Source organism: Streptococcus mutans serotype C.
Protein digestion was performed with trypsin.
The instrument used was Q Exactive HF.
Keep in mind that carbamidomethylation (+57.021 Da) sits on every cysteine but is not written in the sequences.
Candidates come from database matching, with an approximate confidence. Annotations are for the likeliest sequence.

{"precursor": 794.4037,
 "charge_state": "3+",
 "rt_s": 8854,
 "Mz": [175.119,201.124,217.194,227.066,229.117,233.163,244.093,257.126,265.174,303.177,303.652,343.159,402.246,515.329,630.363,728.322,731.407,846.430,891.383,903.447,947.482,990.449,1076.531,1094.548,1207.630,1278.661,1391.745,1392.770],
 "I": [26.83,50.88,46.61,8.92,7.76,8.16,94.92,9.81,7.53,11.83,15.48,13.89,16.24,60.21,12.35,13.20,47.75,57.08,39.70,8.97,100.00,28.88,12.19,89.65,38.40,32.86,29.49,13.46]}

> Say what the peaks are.
175.119 = y1 | 303.177 = y2 | 402.246 = y3 | 515.329 = y4 | 630.363 = y5 | 731.407 = y6 | 846.430 = y7 | 947.482 = y8 | 1094.548 = y9 | 1207.630 = y10 | 1278.661 = y11 | 1391.745 = y12 | 244.093 = b2 | 343.159 = b3 | 728.322 = b7 | 891.383 = b8 | 990.449 = b9 | 1076.531 = y9-H2O | 227.066 = b2-NH3 | 201.124 = int. VE-CO | 229.117 = int. VE | 257.126 = int. GAQ

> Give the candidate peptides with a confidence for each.
DQVEGAQYVIALFTDTDLVQR
Estimated probability: 99%

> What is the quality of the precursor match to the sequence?
By calculation the m/z is 794.4043, which means an error of -0.7 ppm.

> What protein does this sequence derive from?
Nitroreductase family protein (IGS65_002115, A0AAX1K3F2), residues 67 to 87.

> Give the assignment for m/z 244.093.
Identity of m/z 244.093: b2 - the first 2 residues (DQ), charge 1+.